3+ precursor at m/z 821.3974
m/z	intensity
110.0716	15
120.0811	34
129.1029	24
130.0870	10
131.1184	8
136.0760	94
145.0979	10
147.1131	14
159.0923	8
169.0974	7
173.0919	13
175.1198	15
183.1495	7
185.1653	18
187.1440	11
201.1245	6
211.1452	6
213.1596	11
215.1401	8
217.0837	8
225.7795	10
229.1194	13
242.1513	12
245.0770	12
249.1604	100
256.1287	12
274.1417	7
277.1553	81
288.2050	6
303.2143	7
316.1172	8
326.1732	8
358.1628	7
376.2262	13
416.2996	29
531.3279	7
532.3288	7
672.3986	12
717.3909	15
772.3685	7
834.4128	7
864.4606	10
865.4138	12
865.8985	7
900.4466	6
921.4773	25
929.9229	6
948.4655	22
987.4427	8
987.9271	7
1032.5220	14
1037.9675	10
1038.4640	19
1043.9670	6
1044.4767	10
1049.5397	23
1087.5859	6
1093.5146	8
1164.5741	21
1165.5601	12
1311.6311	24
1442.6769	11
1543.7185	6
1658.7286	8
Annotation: y1 +K 147.1131 | y2 +R 303.2143 | y3 +I 416.2996 | y4 +D 531.3279 | y6 +GE 717.3909 | y7 +F 864.4606 | y8 +G 921.4773 | y9 +Q 1049.5397 | y10 +D 1164.5741 | y11 +F 1311.6311 | y12 +M 1442.6769 | y13 +T 1543.7185 | y13++ 772.3685 | y14 +D 1658.7286 | y16++ +EA 929.9229 | y17++ +D 987.4427 | y18++ +L 1043.9670 | y19++ +V 1093.5146 | b2 +YL 277.1553 | b3 +V 376.2262 | y1-H2O 129.1029 | y1-NH3 130.0870 | y9-NH3 1032.5220 | a2 249.1604 | int. LV-CO 185.1653 | int. LD-CO 201.1245 | int. LV 213.1596 | int. DT 217.0837 | int. LD 229.1194 | int. DE 245.0770 | int. DEA 316.1172 | int. LDE 358.1628 | imm. F 120.0811 | imm. Y 136.0760 | y18++ iso1 1044.4767
Best match: YLVLDEADTMFDQGFGEDIRK (prob. 90%)
Chemical formula: C109H164N26O37S; Theoretical neutral mass: 2461.1471 Da; Backbone bonds with an ion: 17 of 20; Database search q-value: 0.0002; Measured neutral mass: 2461.170 Da; Order not shown by the fragments: Y1-L2, E6-A7, G16-E17

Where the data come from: Species sampled: Triticum aestivum. Sample conditions: material: protoplasts; genotype: transient expression of TaSGT1-GFP; treatment: bait TaSGT1-GFP; time: 16 h after transfection; extract: immunoprecipitation eluate. Proteolytic enzyme: trypsin. Tandem mass spectra were obtained by HCD.